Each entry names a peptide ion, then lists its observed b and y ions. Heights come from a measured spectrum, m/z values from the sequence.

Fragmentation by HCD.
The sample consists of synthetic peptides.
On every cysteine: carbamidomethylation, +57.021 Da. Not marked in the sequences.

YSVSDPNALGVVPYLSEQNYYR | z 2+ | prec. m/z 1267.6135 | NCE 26
175.12 3 y1
251.10 2 b2
338.18 2 y2
437.20 1 b4
501.25 2 y3
552.23 6 b5
615.29 3 y4
743.35 5 y5
763.33 2 b7
834.36 8 b8
872.39 3 y6
947.45 11 b9
959.42 14 y7
992.00 16 y17++
1004.47 4 b10
1072.51 6 y8
1103.54 13 b11
1202.61 15 b12
1235.57 2 y9
1332.62 100 y10
1431.69 33 y11
1530.76 6 y12
1587.78 30 y13
1700.86 9 y14
1771.90 2 y15
1983.00 5 y17

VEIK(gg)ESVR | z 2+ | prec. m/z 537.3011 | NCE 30
175.12 22 y1
229.12 79 b2
274.19 9 y2
342.20 4 b3
361.22 19 y3
366.70 14 y5++
423.25 87 y6++
450.25 13 b7++
487.77 9 y7++
490.26 50 y4
584.34 5 b4
713.38 3 b5
732.40 84 y5
845.48 100 y6
974.53 24 y7

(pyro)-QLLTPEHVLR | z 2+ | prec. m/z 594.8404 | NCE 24
175.12 6 y1
288.20 6 y2
338.21 23 b3
375.72 59 y6++
387.27 3 y3
426.24 29 y7++
439.26 41 b4
482.78 7 y8++
524.33 8 y4
750.43 100 y6
802.41 3 b7
851.47 9 y7
901.48 3 b8
1014.56 5 b9

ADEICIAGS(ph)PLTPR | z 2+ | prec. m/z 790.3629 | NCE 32
175.12 13 y1
187.07 47 b2
272.17 99 y2
316.11 100 b3
373.22 30 y3
429.20 29 b4
583.36 91 y5
589.23 24 b5
702.31 5 b6
750.35 5 y6
773.35 4 b7
807.38 33 y7
878.41 66 y8
991.50 27 y9
1151.53 32 y10
1264.61 4 y11

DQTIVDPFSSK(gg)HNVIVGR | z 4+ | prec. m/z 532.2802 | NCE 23
232.14 2 y2
244.09 40 b2
331.21 6 y3
345.14 11 b3
404.23 3 y10+++
444.29 12 y4
458.22 7 b4
485.60 100 y12+++
523.94 14 y13+++
543.36 2 y5
556.97 27 y14+++
557.29 26 b5
562.32 8 y9++
594.66 24 y15+++
605.84 45 y10++
628.34 72 y16+++
657.40 2 y6
671.03 2 y17+++
672.32 6 b6
679.37 8 y11++
727.90 36 y12++
735.35 1 b12++
769.37 2 b7
785.41 27 y13++
834.94 50 y14++